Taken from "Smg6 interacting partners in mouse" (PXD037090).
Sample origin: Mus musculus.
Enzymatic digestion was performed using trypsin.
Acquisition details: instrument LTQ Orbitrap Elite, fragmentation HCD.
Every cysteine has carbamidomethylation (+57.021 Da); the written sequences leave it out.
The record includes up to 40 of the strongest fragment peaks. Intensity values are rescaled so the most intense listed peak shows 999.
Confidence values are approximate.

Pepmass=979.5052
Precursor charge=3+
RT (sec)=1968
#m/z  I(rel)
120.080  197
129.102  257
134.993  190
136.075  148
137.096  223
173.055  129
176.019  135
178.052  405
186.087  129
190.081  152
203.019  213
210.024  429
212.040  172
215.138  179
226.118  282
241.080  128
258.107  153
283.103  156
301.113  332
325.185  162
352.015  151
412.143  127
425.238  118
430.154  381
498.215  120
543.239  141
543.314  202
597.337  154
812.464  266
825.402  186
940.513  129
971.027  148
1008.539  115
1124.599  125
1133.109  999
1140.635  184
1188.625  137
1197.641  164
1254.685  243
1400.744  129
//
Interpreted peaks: 543.314 = y5, 1400.744 = y11, 971.027 = y16(2+), 1133.109 = y19(2+), 1197.641 = y20(2+), 173.055 = b2, 301.113 = b3, 430.154 = b4, 543.239 = b5, 129.102 = y1-H2O, 1254.685 = y10-H2O, 1124.599 = y19-NH3(2+), 1188.625 = y20-H2O(2+), 283.103 = b3-H2O, 412.143 = b4-H2O, 186.087 = internal-GQ, 226.118 = internal-PQ, 258.107 = internal-QE, 325.185 = internal-PQV
Interpretation: DGQELEPQVGEQLLQLW(+31.99)ERLPLGEK - outside chance, 35%
Precursor neutral mass: 2935.494 Da